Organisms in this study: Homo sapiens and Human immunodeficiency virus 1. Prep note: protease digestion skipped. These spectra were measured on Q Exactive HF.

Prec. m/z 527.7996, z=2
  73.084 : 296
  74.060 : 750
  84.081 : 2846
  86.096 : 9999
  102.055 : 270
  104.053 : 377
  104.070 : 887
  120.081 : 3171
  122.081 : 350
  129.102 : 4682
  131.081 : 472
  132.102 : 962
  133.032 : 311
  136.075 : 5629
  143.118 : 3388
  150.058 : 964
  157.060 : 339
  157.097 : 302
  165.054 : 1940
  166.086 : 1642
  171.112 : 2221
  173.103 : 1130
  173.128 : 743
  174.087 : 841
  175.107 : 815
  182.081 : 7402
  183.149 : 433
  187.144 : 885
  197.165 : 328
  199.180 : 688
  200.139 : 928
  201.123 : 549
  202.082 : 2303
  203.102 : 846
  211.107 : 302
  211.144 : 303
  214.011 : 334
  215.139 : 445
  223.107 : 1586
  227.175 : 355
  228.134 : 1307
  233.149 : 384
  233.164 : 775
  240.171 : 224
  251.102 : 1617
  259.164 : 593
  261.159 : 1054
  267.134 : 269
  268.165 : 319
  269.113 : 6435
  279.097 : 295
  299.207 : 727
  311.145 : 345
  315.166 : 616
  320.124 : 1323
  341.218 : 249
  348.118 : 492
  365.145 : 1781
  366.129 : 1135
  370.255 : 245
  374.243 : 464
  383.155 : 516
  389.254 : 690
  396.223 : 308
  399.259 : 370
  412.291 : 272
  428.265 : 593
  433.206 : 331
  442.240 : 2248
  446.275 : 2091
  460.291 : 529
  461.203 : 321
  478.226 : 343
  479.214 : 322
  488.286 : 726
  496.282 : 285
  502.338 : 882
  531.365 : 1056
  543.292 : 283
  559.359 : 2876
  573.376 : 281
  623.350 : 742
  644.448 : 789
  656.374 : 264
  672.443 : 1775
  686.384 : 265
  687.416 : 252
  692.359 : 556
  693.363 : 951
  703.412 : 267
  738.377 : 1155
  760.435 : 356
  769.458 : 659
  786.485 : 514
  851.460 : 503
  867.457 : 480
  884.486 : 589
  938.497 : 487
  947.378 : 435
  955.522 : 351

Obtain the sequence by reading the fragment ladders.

The precursor has m/z 527.7996 and charge 2+, which gives a neutral mass of 1053.585 Da.

y series, reading in from the C-terminus, initial value water plus a proton (19.018):
y1 182.081: +163.063 = Y
y2 269.113: +87.032 = S
y3 383.155: +114.042 = N
y(n) 884.486: +501.331 = a gap (residues unknown)
y(n) 955.522: +71.036 = A
Interval from the last y ion to the full peptide (MH+): 99.07 = V

b ladder (N-terminus first), start = proton (1.007):
b2 171.112: +170.105 = a gap (could be A + V, or G + L/I, in either order)
b3 299.207: +128.095 = K
b4 446.275: +147.068 = F
b5 559.359: +113.084 = L/I
b6 672.443: +113.084 = L/I
b7 786.485: +114.042 = N
Beyond the last b ion, up to the whole peptide (MH+, less water): 250.10 = a gap (could be C + F, or S + Y, in either order)

For the matched peptide, VAKFIINSY, the calculated mass is 1053.586 Da. Telling L from I takes more than these masses.

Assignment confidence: 99%
Peak annotations:
y1: 182.081
y2: 269.113
y3: 383.155
y7: 884.486
y8: 955.522
b2: 171.112
b3: 299.207
b4: 446.275
b5: 559.359
b6: 672.443
b7: 786.485
y2-18: 251.102
y3-18: 365.145
y3-17: 366.129
y4-18: 478.226
y4-17: 479.214
y6-18: 738.377
y7-17: 867.457
y8-17: 938.497
b4-18: 428.265
b7-17: 769.458
a2: 143.118
a5: 531.365
a6: 644.448
NS-28 internal: 174.087
II-28 internal: 199.180
AK internal: 200.139
NS internal: 202.082
II internal: 227.175
IN internal: 228.134
FI-28 internal: 233.164
FI internal: 261.159
INS internal: 315.166
IIN internal: 341.218
FII internal: 374.243
KFI internal: 389.254
AKFI internal: 460.291
FIIN internal: 488.286
KFII internal: 502.338
imm. K-17: 84.081
imm. L/I: 86.096
imm. F: 120.081
imm. Y: 136.075